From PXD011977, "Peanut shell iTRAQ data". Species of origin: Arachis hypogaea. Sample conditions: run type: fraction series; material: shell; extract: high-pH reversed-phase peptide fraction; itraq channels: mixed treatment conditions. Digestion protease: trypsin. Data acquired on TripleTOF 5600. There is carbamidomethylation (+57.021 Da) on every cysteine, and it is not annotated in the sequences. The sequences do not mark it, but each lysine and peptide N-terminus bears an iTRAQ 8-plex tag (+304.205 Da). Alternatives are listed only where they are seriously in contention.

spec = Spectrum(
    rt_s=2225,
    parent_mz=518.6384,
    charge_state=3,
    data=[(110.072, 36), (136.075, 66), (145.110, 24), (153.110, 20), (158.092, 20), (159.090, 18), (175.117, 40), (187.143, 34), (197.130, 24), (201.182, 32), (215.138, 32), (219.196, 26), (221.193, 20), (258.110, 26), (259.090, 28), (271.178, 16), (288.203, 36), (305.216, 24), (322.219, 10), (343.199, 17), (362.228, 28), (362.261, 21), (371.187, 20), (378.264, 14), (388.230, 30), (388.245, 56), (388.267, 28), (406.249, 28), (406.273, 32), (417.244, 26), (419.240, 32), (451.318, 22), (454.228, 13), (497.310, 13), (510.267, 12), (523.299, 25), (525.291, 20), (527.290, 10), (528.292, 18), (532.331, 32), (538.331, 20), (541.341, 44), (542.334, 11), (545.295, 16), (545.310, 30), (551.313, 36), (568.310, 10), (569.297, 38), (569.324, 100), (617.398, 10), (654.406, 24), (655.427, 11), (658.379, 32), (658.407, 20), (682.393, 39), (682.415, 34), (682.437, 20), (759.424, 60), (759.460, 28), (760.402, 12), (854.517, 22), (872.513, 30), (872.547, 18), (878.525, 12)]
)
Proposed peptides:
1. TYLLTLQEIR, probability 99%
PTMs: only the fixed ones
Calculated mass: 1552.9131 Da
Error: -12.7 ppm
Backbone bonds with an ion: 9 of 9
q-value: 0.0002
Measured neutral mass: 1552.893 Da
Residues the ladder does not order: none
Marked peaks: 569.324: b2+, 136.075: immonium Y, 759.424: y6+, 541.341: a2+, 175.117: y1+, 551.313: b2-H2O+, 288.203: y2+, 187.143: internal LT-CO, 682.415: b3+, 658.379: y5+, 215.138: internal LT, 872.513: y7+, 545.310: y4+, 406.249: b1+, 258.110: internal QE, 417.244: y3+, 197.130: internal LT-H2O, 305.216: tag ion, 654.406: a3+, 854.517: y7-H2O+, 158.092: y1-NH3+, 371.187: internal LQE, 528.292: y4-NH3+, 343.199: internal TLQ, 271.178: y2-NH3+, 378.264: a1+, 878.525: b5-H2O+, 527.290: y4-H2O+